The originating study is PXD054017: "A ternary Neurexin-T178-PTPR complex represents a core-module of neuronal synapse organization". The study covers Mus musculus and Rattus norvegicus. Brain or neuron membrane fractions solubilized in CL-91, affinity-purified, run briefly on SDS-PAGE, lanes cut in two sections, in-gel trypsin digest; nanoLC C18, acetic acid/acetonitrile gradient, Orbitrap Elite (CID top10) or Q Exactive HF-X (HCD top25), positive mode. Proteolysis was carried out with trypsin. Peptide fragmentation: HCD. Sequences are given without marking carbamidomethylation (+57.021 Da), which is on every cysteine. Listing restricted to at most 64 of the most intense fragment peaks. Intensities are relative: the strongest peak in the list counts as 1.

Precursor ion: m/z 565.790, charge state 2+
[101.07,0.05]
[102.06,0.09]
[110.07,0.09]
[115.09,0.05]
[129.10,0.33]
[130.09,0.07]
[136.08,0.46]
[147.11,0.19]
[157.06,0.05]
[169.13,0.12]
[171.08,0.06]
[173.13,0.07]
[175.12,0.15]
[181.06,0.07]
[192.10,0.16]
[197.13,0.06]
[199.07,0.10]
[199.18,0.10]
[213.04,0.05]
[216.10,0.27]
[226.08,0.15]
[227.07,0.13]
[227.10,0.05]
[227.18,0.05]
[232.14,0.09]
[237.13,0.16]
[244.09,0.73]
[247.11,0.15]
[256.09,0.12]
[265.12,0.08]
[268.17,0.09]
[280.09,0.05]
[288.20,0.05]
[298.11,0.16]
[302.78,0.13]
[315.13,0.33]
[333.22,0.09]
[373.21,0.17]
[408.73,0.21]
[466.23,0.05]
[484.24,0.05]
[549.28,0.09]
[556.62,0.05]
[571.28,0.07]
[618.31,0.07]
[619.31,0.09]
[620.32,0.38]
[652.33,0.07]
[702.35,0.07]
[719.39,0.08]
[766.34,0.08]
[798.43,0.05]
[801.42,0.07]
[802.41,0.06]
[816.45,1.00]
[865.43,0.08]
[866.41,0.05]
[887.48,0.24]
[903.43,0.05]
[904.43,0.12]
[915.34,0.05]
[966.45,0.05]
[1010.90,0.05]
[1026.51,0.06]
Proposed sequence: NEAPVASESVK (99%)
Molecular formula: C47H79N13O19
Calculated mass: 1129.5615 Da
Intensity explained: 58%
Backbone bonds with an ion: 7 of 10
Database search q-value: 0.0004
From protein: Microtubule-associated protein 6 (Map6, Q63560)
Observed mass: 1129.565 Da
Order not shown by the fragments: N1-E2, S7-E8, S9-V10
Ion assignments:
* 102.06 = imm. E
* 129.10 = y1-H2O
* 130.09 = y1-NH3
* 147.11 = y1
* 169.13 = internal PV-CO
* 197.13 = internal PV
* 216.10 = a2
* 226.08 = b2-H2O
* 227.07 = b2-NH3
* 244.09 = b2
* 268.17 = internal APV
* 298.11 = b3-NH3
* 315.13 = b3
* 333.22 = y3
* 408.73 = y8 2+
* 484.24 = internal PVASE
* 549.28 = y5
* 571.28 = internal PVASES
* 620.32 = y6
* 719.39 = y7
* 798.43 = y8-H2O
* 816.45 = y8
* 887.48 = y9
* 966.45 = b10-H2O